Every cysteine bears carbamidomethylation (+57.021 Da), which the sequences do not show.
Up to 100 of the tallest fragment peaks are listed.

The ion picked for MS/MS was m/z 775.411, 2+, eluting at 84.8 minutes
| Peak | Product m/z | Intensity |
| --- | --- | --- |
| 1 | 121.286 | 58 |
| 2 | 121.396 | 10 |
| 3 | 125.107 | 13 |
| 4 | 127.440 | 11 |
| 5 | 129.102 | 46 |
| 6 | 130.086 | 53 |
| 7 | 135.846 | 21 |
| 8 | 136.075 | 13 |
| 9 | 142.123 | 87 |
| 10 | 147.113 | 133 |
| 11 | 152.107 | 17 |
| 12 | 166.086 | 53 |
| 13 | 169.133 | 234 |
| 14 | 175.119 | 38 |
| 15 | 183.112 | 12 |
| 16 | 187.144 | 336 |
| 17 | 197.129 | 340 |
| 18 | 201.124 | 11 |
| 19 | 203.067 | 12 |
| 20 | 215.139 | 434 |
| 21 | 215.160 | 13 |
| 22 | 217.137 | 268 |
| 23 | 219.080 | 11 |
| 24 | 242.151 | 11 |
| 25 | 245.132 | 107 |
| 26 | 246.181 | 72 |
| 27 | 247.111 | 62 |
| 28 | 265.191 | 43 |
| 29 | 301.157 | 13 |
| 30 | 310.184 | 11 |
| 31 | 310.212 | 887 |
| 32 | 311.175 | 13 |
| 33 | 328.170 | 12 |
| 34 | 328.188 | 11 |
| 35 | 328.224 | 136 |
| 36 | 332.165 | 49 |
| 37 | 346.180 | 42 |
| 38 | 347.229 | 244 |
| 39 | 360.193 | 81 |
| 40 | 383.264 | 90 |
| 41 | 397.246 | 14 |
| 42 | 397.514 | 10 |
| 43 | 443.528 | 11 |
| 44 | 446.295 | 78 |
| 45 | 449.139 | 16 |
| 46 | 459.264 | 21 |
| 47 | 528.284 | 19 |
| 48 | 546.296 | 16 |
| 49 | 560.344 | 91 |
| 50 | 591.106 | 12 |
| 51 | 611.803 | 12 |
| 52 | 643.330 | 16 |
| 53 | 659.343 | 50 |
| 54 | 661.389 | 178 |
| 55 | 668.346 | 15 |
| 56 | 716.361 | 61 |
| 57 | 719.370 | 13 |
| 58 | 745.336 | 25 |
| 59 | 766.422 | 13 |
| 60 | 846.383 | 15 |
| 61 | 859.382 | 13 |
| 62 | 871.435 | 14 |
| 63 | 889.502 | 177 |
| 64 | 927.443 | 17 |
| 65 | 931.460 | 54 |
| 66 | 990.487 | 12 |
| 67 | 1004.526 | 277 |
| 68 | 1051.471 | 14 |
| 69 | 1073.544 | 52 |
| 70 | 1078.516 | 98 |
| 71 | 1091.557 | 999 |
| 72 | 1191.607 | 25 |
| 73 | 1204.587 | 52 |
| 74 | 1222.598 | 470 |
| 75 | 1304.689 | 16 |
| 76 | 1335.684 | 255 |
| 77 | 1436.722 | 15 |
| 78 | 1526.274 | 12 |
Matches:
1) LTLMSDDLTNVTVK 99%
PTMs: none
Molecular formula: C66H116N16O24S
Explained intensity: 81%
Precursor neutral mass: 1548.807 Da
Explained peaks: 147.113 -> y1, 246.181 -> y2, 347.229 -> y3, 446.295 -> y4, 560.344 -> y5, 661.389 -> y6, 889.502 -> y8, 1004.526 -> y9, 1091.557 -> y10, 1222.598 -> y11, 611.803 -> y11^2, 1335.684 -> y12, 668.346 -> y12^2, 1436.722 -> y13, 215.139 -> b2, 328.224 -> b3, 459.264 -> b4, 546.296 -> b5, 990.487 -> b9, 129.102 -> y1-H2O, 130.086 -> y1-NH3, 1073.544 -> y10-H2O, 1204.587 -> y11-H2O, 659.343 -> y12-H2O^2, 197.129 -> b2-H2O, 310.212 -> b3-H2O, 528.284 -> b5-H2O, 187.144 -> a2, 183.112 -> int. VT-H2O, 201.124 -> int. VT, 203.067 -> int. SD, 217.137 -> int. LM-CO, 219.080 -> int. MS, 245.132 -> int. LM, 328.170 -> int. TLM-H2O, 332.165 -> int. LMS, 346.180 -> int. TLM

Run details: The sample was sourced from Escherichia coli. The sample was digested using trypsin. Mass spectrometer: Q Exactive Plus. Fragmentation method: HCD.